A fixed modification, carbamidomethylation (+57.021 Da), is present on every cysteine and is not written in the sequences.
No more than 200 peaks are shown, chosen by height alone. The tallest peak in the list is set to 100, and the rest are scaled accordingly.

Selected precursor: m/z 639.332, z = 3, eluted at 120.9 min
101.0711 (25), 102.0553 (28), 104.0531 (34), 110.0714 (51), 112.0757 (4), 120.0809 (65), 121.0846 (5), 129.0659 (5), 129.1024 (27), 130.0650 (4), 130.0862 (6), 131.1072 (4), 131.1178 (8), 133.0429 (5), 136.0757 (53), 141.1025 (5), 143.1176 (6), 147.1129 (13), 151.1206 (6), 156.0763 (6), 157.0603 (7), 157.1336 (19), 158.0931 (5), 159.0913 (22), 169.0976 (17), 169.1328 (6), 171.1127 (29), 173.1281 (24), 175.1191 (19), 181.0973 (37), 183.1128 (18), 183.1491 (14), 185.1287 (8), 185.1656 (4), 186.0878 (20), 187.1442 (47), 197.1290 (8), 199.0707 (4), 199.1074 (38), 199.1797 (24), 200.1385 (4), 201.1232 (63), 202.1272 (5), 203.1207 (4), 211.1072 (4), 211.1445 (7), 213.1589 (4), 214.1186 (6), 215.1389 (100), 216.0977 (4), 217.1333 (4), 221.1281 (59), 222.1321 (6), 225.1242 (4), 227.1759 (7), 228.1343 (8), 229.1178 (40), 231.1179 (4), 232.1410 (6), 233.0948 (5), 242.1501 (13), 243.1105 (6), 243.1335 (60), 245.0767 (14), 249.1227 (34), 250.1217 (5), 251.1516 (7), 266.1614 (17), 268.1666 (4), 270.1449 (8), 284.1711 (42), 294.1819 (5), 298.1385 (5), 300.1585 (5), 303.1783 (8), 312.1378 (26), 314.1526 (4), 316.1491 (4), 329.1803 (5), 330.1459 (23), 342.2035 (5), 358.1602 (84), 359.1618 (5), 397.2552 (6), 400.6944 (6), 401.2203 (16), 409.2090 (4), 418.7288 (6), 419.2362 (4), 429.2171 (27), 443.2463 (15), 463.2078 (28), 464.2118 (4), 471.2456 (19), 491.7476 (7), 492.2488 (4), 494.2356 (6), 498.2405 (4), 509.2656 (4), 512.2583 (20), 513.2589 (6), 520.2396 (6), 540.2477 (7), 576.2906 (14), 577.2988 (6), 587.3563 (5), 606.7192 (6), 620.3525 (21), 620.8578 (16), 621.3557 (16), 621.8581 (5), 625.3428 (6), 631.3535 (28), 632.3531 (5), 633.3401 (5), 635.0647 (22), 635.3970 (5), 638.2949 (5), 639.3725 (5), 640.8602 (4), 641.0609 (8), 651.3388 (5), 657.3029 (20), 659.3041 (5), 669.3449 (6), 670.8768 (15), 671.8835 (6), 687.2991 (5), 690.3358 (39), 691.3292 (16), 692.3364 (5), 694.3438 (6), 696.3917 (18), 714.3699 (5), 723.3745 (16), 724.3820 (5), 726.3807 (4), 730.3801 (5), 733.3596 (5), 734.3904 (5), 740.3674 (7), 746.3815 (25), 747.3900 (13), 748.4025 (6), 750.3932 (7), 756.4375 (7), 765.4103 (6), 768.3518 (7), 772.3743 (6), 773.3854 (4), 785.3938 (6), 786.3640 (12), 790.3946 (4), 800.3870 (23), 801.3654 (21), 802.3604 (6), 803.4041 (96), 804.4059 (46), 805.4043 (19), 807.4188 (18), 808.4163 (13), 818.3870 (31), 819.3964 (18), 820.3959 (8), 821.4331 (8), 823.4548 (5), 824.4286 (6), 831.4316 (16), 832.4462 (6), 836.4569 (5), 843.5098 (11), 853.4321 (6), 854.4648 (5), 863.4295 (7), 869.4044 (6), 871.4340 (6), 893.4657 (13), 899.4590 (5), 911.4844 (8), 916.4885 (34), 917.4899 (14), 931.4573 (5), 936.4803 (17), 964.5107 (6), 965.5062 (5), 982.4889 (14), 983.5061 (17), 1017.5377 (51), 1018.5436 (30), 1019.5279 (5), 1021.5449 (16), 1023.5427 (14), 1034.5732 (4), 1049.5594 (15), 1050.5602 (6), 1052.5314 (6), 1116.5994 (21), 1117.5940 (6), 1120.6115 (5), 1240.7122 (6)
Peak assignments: 147.11 -> y1 +K, 284.17 -> y2 +H, 397.26 -> y3 +L, 631.35 -> y5 +SF, 746.38 -> y6 +N[+0.9840], 803.40 -> y7 +G, 916.49 -> y8 +L, 1017.54 -> y9 +T, 509.27 -> y9 2+, 1116.60 -> y10 +V, 723.37 -> y13 2+ +PTM, 243.13 -> b2 +IE, 358.16 -> b3 +D, 471.25 -> b4 +L, 669.34 -> b6 +PT, 800.39 -> b7 +M, 899.46 -> b8 +V, 129.10 -> y1-H2O, 130.09 -> y1-NH3, 266.16 -> y2-H2O, 785.39 -> y7-H2O, 714.37 -> y13-H2O 2+, 225.12 -> b2-H2O, 651.34 -> b6-H2O, 982.49 -> b9-H2O, 215.14 -> a2, 443.25 -> a4, 312.14 -> internal-PTM-H2O, 330.15 -> internal-PTM, 429.22 -> internal-PTMV, 102.06 -> imm E, 104.05 -> imm M, 110.07 -> imm H, 120.08 -> imm F, 121.08 -> imm F iso1, 359.16 -> b3 iso1, 632.35 -> y5 iso1, 747.39 -> y6 iso1, 804.41 -> y7 iso1, 805.40 -> y7 iso2, 917.49 -> y8 iso1, 1018.54 -> y9 iso1, 1117.59 -> y10 iso1
Candidate: IEDLPTMVTLGN[+0.9840]SFLHK
How sure: confident
Alternative assignments: none found
Mods: deamidation on N12
Chemical formula: C86H138N20O27S
Explained intensity: 40%
Backbone bonds with an ion: 13 of 16
Protein: von Willebrand factor (VWF, P04275)
Protein positions: 1854-1870
Organism: Homo sapiens
Observed mass: 1914.974 Da
Order taken from the database: I1-E2, P5-T6, S13-F14

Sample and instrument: Organism(s): Homo sapiens. Digestion enzyme: trypsin. Fragmentation used: HCD.